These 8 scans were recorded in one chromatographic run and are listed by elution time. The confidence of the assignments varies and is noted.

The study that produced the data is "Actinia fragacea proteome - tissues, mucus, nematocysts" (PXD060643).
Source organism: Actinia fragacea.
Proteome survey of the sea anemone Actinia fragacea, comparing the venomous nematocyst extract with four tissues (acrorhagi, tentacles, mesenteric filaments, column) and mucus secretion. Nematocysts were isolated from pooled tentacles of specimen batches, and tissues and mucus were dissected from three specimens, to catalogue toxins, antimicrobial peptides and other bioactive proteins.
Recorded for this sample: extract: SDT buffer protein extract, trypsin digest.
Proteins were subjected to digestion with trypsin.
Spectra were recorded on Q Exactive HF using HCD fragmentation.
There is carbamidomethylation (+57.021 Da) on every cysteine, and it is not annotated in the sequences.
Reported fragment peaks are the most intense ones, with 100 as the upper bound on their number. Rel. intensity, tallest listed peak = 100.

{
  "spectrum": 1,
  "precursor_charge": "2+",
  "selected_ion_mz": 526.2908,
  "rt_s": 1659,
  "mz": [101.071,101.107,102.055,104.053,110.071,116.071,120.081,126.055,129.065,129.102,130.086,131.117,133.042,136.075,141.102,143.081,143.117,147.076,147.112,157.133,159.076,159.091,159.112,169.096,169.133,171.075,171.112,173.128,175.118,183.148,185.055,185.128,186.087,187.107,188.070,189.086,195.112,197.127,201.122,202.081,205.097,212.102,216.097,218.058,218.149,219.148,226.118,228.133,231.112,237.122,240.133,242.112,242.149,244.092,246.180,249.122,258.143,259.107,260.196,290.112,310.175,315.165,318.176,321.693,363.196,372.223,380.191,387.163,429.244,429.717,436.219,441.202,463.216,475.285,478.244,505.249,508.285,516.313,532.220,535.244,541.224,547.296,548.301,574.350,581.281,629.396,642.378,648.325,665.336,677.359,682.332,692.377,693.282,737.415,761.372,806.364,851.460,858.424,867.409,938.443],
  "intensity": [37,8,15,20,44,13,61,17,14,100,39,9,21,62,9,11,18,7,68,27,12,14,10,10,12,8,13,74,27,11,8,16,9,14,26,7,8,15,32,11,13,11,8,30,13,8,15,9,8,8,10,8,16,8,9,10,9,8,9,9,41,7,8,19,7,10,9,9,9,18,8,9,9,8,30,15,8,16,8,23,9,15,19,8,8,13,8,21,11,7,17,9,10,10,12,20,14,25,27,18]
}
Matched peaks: 129.102 [y1-H2O]; 173.128 [a2]; 147.112 [y1]; 136.075 [imm Y]; 130.086 [y1-NH3]; 201.122 [b2]; 851.460 [y7]; 737.415 [y6]; 260.196 [y2]; 101.107 [imm K]; 475.285 [y4]; 574.350 [y5]; 315.165 [b3]
Sequence: LSNYVNTLK
Probability: 0.85
Alternative assignments: something unlisted (confidence 0.15)
Bond coverage: 6 of 8; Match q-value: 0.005

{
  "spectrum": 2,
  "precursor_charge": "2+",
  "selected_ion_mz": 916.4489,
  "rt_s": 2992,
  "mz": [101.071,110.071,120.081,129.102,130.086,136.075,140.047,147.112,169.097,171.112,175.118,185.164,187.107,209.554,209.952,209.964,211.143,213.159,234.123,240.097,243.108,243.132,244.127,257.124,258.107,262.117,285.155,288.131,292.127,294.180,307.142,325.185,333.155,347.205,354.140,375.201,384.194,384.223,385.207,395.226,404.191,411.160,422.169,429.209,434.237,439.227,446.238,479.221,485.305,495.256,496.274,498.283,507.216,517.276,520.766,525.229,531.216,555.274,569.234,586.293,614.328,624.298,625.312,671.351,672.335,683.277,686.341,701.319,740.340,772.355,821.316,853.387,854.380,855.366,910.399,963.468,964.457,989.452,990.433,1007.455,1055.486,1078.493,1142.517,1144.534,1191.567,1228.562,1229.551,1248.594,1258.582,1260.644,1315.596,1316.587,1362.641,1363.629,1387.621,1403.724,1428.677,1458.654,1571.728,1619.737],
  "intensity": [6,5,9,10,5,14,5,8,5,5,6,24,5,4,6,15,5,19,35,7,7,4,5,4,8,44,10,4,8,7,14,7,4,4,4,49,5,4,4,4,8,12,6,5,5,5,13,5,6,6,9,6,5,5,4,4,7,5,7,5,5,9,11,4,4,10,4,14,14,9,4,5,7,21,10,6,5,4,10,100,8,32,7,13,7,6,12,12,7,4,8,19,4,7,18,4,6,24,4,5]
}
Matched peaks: 1007.455 [y9]; 375.201 [int. LNF]; 1078.493 [y10]; 185.164 [a2]; 213.159 [b2]; 307.142 [y2]; 1248.594 [y12]; 990.433 [y9-NH3]; 683.277 [y5]; 910.399 [y8]; 285.155 [int. NGL]; 129.102 [y1-H2O]; 120.081 [imm F]; 624.298 [b6-NH3]; 147.112 [y1]; 569.234 [y4]; 1191.567 [y11]; 325.185 [int. PGGL]; 101.071 [imm Q]; 422.169 [y3]; 439.227 [int. PGGLN]; 586.293 [int. PGGLNF]; 130.086 [y1-NH3]; 1619.737 [y15]; 853.387 [y7]; 1362.641 [y13]; 989.452 [y9-H2O]
Sequence: VIEQNGLAPGGLNFDCK
Probability: 0.99
Bond coverage: 13 of 16; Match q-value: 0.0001

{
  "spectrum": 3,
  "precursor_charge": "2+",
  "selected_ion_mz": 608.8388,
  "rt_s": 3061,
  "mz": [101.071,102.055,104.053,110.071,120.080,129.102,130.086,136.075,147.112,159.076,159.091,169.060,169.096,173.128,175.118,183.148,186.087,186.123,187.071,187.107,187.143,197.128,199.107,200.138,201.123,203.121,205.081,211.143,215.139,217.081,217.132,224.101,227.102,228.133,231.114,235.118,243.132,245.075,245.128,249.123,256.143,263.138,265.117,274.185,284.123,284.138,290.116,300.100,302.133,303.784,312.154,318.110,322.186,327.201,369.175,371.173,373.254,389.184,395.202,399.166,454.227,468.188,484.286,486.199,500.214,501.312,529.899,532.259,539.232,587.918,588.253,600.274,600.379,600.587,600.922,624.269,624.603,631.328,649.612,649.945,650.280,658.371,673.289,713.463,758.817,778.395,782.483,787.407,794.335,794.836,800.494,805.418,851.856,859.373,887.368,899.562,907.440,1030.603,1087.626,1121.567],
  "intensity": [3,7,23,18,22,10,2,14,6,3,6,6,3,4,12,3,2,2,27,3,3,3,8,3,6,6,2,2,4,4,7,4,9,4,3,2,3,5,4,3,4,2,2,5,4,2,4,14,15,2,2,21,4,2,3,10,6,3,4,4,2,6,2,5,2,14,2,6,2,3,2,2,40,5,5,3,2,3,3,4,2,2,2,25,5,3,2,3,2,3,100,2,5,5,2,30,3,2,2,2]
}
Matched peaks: nothing assigned
Sequence: no peptide assigned

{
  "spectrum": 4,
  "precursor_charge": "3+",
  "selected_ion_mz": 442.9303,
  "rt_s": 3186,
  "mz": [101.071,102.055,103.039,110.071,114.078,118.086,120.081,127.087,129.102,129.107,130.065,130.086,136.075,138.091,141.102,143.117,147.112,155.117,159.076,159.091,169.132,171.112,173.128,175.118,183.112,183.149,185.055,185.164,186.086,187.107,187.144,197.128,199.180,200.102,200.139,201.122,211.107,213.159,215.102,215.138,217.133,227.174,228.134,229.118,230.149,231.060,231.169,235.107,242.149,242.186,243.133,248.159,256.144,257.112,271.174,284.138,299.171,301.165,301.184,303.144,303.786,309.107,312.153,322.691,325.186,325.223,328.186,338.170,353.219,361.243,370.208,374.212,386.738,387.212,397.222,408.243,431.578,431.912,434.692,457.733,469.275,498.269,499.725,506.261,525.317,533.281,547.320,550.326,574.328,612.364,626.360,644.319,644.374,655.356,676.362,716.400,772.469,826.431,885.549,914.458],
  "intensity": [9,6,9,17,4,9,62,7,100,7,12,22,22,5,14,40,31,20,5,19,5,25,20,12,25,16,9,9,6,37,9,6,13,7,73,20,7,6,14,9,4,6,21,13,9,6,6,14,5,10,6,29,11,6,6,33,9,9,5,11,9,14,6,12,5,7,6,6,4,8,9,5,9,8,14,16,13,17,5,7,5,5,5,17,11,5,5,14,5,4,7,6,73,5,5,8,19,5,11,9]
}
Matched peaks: 129.102 [y1-H2O]; 644.374 [y5]; 200.139 [a2]; 147.112 [y1]; 248.159 [y2]; 130.086 [y1-NH3]; 228.134 [b2]; 772.469 [y6]; 159.091 [imm W]; 397.222 [int. PWI]; 550.326 [y9^2]; 322.691 [y5^2]; 525.317 [int. LKPW]; 885.549 [y7]; 230.149 [y2-H2O]; 386.738 [y6^2]; 361.243 [y3]; 626.360 [y5-H2O]; 211.107 [b2-NH3]; 328.186 [int. LDV]; 498.269 [int. PWIT]; 547.320 [y4]
Sequence: NLDVLKPWITK
Probability: 0.99
Bond coverage: 8 of 10; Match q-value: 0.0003

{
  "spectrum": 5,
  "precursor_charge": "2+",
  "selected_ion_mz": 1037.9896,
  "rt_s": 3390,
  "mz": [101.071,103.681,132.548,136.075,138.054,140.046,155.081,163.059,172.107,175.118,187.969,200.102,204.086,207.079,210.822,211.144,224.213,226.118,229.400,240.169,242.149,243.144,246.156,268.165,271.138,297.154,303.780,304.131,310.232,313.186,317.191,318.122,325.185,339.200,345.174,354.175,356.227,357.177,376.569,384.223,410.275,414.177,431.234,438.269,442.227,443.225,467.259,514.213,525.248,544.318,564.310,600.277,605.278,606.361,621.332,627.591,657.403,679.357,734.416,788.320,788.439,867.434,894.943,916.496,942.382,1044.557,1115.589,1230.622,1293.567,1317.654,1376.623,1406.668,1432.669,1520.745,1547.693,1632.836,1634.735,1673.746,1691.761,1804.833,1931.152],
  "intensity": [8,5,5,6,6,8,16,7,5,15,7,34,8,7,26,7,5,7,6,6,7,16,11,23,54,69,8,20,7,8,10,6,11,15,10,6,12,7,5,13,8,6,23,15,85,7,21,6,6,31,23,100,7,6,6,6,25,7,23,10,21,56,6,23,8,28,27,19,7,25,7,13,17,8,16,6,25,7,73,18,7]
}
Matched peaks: 1691.761 [y16]; 271.138 [b4]; 200.102 [b3]; 544.318 [y5]; 1044.557 [y9]; 1115.589 [y10]; 1317.654 [y12]; 1634.735 [y15]; 657.403 [y6]; 916.496 [y8]; 431.234 [y4]; 788.439 [y7]; 1230.622 [y11]; 1804.833 [y17]; 1432.669 [y13]; 1547.693 [y14]; 243.144 [a4]; 175.118 [y1]; 384.223 [b5]; 356.227 [a5]; 246.156 [y2]; 317.191 [y3]; 101.071 [a2]; 942.382 [b11-H2O]; 313.186 [int. AALG]; 1673.746 [y16-H2O]; 242.149 [int. ALG]; 172.107 [a3]
Sequence: GAAALGSDDSDAQQMLLNAAR
Probability: 0.99
Bond coverage: 18 of 20; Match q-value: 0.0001

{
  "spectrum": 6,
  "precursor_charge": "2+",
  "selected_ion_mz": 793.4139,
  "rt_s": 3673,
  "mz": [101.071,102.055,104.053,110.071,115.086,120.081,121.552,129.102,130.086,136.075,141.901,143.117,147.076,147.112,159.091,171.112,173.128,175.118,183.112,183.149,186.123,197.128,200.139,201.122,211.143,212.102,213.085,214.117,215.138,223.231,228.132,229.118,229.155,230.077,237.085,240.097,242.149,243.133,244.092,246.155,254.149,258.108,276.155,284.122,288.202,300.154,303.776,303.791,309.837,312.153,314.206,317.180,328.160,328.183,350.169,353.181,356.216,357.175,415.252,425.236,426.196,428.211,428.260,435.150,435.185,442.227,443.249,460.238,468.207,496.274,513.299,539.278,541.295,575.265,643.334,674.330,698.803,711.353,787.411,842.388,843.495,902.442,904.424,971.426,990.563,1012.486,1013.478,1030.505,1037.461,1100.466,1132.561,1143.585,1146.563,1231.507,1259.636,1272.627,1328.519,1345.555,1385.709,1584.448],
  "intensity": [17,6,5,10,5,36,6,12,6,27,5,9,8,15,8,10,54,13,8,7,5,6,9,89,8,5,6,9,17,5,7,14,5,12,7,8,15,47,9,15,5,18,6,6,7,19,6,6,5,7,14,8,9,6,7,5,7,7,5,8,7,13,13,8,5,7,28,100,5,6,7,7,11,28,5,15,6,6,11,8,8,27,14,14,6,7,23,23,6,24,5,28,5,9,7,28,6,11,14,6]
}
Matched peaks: 460.238 [y4]; 201.122 [b2]; 173.128 [a2]; 243.133 [int. IE]; 575.265 [y5]; 1272.627 [y11]; 1143.585 [y10]; 443.249 [b4]; 902.442 [y8]; 1030.505 [y9]; 1013.478 [y9-NH3]; 215.138 [int. IE-CO]; 101.071 [imm Q]; 674.330 [y6]; 242.149 [int. IQ]; 147.112 [y1]; 229.118 [int. DL]; 1385.709 [y12]; 314.206 [b3]; 129.102 [y1-H2O]; 787.411 [y7]; 244.092 [int. QD]; 183.112 [b2-H2O]; 425.236 [b4-H2O]; 356.216 [int. IEI]; 442.227 [y4-H2O]; 357.175 [int. IQD]; 1012.486 [y9-H2O]; 312.153 [int. VDP]; 102.055 [imm E]; 130.086 [y1-NH3]; 213.085 [int. DP]; 328.183 [int. DLV]; 276.155 [y2]; 415.252 [a4]
Sequence: TVIEIQDLVDPSEK
Probability: 0.99
Bond coverage: 11 of 13; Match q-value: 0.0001

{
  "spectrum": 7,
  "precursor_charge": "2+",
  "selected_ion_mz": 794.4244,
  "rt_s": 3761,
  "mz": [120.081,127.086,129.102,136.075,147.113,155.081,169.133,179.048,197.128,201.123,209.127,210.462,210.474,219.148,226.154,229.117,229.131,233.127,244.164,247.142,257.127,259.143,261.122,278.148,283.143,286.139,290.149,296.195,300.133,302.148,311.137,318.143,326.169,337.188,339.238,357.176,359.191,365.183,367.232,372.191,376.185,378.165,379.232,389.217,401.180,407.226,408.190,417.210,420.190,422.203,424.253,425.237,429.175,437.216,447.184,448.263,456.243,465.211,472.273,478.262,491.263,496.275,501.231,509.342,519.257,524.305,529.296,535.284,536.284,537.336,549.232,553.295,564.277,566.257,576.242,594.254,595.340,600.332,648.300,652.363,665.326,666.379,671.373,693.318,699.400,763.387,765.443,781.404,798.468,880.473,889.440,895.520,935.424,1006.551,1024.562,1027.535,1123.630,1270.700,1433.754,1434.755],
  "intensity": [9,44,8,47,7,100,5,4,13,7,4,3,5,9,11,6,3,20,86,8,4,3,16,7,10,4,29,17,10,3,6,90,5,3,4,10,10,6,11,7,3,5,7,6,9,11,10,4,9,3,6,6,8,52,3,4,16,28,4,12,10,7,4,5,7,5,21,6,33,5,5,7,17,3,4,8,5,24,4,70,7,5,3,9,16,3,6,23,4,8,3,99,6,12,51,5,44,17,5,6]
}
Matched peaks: 155.081 [b2]; 895.520 [y9]; 318.143 [b3]; 244.164 [y2]; 437.216 [a4]; 1024.562 [y10]; 136.075 [imm Y]; 1123.630 [y11]; 127.086 [a2]; 536.284 [a5]; 290.149 [a3]; 465.211 [b4]; 600.332 [y6]; 529.296 [y5]; 233.127 [int. PY-CO]; 296.195 [int. PVV]; 1270.700 [y12]; 564.277 [b5]; 699.400 [y7]; 261.122 [int. PY]; 197.128 [int. PV]; 1006.551 [y10-H2O]; 226.154 [y2-H2O]; 367.232 [int. PVVA]; 283.143 [int. YF-CO]; 300.133 [b3-H2O]; 408.190 [int. PYF]; 359.191 [y3]; 357.176 [int. AGLD]; 120.081 [imm F]; 219.148 [int. FV-CO]; 693.318 [b6]; 247.142 [int. FV]; 129.102 [y1-H2O]; 147.113 [y1]; 665.326 [a6]; 201.123 [int. VE-CO]; 311.137 [int. YF]; 425.237 [int. VEPV]; 229.117 [int. VE]; 1434.755 [y13 13C]; 424.253 [int. PVVAG]; 169.133 [int. PV-CO]; 537.336 [int. PVVAGL]; 326.169 [int. VEP]; 1433.754 [y13]; 798.468 [y8]; 286.139 [int. GLD]; 448.263 [y9^2]; 472.273 [y4]; 376.185 [int. FVE]; 889.440 [b8]
Sequence: GPYFVEPVVAGLDPK
Probability: 0.99
Bond coverage: 13 of 14; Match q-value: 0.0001

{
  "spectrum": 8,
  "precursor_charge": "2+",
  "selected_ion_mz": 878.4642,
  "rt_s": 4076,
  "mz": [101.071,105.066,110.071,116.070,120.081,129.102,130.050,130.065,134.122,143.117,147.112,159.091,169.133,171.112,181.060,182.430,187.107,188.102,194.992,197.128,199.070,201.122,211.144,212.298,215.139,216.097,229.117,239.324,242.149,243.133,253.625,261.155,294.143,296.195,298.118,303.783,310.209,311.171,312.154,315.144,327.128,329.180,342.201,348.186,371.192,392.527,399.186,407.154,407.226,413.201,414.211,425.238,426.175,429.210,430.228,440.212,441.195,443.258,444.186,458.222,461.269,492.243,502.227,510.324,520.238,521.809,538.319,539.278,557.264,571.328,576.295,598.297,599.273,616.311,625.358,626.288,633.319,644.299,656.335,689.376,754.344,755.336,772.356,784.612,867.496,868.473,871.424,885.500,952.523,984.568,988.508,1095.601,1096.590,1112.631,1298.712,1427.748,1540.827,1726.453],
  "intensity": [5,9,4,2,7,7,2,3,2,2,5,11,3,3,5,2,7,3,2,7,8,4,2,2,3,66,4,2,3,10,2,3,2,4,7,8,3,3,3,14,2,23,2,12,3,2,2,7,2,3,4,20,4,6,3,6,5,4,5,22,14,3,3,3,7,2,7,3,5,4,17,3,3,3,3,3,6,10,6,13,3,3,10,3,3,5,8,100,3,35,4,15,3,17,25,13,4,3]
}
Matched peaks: 885.500 [y8]; 216.097 [b2]; 984.568 [y9]; 1298.712 [y11]; 329.180 [b3]; 458.222 [b4]; 425.238 [int. PVID]; 1112.631 [y10]; 576.295 [y5]; 1095.601 [y10-NH3]; 315.144 [int. WQ]; 461.269 [y4]; 1427.748 [y12]; 689.376 [y6]; 348.186 [y3]; 159.091 [imm W]; 243.133 [int. LE]; 772.356 [b6]; 644.299 [b5]; 199.070 [b2-NH3]; 871.424 [b7]; 129.102 [y1-H2O]; 197.128 [int. VP]; 538.319 [int. PVIDI]; 429.210 [int. LEW]; 440.212 [b4-H2O]; 101.071 [imm Q]; 441.195 [b4-NH3]; 868.473 [y8-NH3]; 444.186 [int. EWQ]; 147.112 [y1]; 426.175 [int. EWQ-H2O]; 201.122 [int. IS]; 414.211 [int. WQV]; 443.258 [y8^2]; 229.117 [int. ID]; 1540.827 [y13]; 296.195 [int. VPV]; 242.149 [int. QL]; 188.102 [a2]; 626.288 [b5-H2O]; 169.133 [int. VP-CO]; 755.336 [b6-NH3]; 754.344 [b6-H2O]; 310.209 [int. PVI]; 867.496 [y8-H2O]; 311.171 [b3-H2O]; 261.155 [y2]; 215.139 [int. LE-CO]; 371.192 [int. QLE]; 430.228 [a4]; 312.154 [b3-NH3]; 342.201 [int. IDI]
Sequence: SQLEWQVPVIDISNK
Probability: 0.99
Bond coverage: 12 of 14; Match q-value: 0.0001